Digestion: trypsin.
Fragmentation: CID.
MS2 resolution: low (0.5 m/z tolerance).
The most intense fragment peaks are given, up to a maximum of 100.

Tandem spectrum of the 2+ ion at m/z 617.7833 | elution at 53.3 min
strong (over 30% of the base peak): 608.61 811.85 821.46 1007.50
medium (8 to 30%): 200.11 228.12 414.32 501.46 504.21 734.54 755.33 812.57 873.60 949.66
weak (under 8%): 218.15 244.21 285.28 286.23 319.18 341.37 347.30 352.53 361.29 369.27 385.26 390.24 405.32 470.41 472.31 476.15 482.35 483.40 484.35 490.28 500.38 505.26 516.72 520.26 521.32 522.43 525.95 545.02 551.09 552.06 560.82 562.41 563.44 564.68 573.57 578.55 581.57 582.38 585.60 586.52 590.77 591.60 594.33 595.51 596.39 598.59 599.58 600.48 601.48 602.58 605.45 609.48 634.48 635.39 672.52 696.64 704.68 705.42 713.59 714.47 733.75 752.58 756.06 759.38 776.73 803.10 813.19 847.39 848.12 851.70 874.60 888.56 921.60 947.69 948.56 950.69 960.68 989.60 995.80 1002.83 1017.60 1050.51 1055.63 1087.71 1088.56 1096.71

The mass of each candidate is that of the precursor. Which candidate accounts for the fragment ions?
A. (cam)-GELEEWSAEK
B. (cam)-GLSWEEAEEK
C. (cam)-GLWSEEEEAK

C
b and y ions matched: 5 for A, 11 for B and 16 for C.

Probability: 85%
Matched peaks: a2 or y2-18 = 200.11 | b2 = 228.12 | b3 = 414.32 | y4 = 476.15 | b4 = 501.46 | y8^2 = 504.21 | y9^2 = 560.82 | y5 = 605.45 | precursor-18^2 = 608.61 | y6 = 734.54 | b6 = 759.38 | y7 = 821.46 | y8 = 1007.50 | b8 = 1017.60 | b9 = 1088.56